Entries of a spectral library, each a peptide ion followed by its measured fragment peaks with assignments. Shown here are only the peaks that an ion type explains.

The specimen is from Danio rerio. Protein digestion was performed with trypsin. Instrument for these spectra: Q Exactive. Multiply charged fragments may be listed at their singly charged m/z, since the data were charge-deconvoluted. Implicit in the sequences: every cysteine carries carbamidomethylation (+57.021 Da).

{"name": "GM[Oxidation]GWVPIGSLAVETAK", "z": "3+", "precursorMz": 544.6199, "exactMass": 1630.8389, "ms2": {"102.0552": [8, "Imm-E"],"129.1022": [27, "y1-18"],"130.0861": [18, "y1-17"],"141.0657": [8, "b2-64"],"143.1176": [9, "int. IG-28"],"147.1129": [29, "y1"],"157.1336": [8, "int. LA-28"],"159.0919": [8, "Imm-W"],"171.1130": [10, "int. IG"],"183.1487": [42, "int. PI-28"],"185.1283": [8, "int. LA"],"197.1285": [10, "int. VP"],"201.1230": [29, "y2-17"],"205.0632": [15, "b2"],"211.1439": [10, "int. PI"],"218.1500": [14, "y2"],"229.1179": [10, "int. VE"],"240.1339": [13, "int. IGS-18"],"244.1085": [30, "int. GW"],"258.1443": [6, "int. IGS"],"262.0863": [9, "b3"],"268.1660": [12, "int. PIG"],"319.1973": [38, "y3"],"329.1801": [8, "int. GSLA"],"420.1702": [16, "a4"],"429.2388": [6, "y9-18^2"],"430.2268": [11, "y4-18"],"448.1651": [13, "b4"],"448.2408": [35, "y4"],"483.2338": [28, "b5-64"],"519.2398": [48, "a5"],"547.2306": [86, "b5"],"547.3076": [52, "y5"],"618.3447": [100, "y6"],"644.2808": [18, "b6"],"677.3698": [6, "y13-17^2"],"731.4229": [8, "y7"],"818.4591": [7, "y8"],"857.4703": [9, "y9-18"],"875.4827": [98, "y9"]}}
Reliability: 0.99

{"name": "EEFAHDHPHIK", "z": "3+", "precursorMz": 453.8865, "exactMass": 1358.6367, "ms2": {"102.0553": [6, "a1"],"110.0715": [25, "Imm-H"],"120.0810": [100, "Imm-F"],"129.1024": [20, "y1-18"],"130.0864": [11, "y1-17"],"147.1127": [19, "y1"],"231.0952": [3, "a2"],"241.0811": [3, "b2-18"],"247.6574": [7, "y4^2"],"260.1968": [7, "y2"],"324.1305": [3, "int. AHD"],"356.1744": [3, "int. FAH"],"397.2563": [4, "y3"],"477.7521": [5, "y8^2"],"494.3092": [10, "y4"],"680.3294": [7, "precursor^2"],"711.2789": [5, "b6-18"],"746.3920": [4, "y6"],"848.3339": [3, "b7-18"],"883.4518": [13, "y7"],"1101.5588": [10, "y9"]}}
Reliability: 0.99

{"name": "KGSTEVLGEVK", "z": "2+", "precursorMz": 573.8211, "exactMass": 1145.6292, "ms2": {"101.1081": [3, "a1"],"102.0556": [9, "Imm-E"],"129.1022": [50, "y1-18"],"130.0865": [19, "y1-17"],"147.1127": [35, "y1"],"169.0979": [5, "b2-17"],"186.1242": [4, "b2"],"246.1807": [20, "y2"],"432.2479": [4, "y4"],"442.7163": [3, "b9-17^2"],"503.2500": [3, "b5"],"565.3130": [10, "precursor-17^2"],"602.3181": [5, "b6"],"884.4407": [3, "b9-17"],"901.4613": [22, "b9"],"961.5185": [3, "y9"],"1000.5327": [4, "b10"],"1018.5380": [27, "y10"],"1146.6411": [100, "precursor"]}}
Reliability: 0.99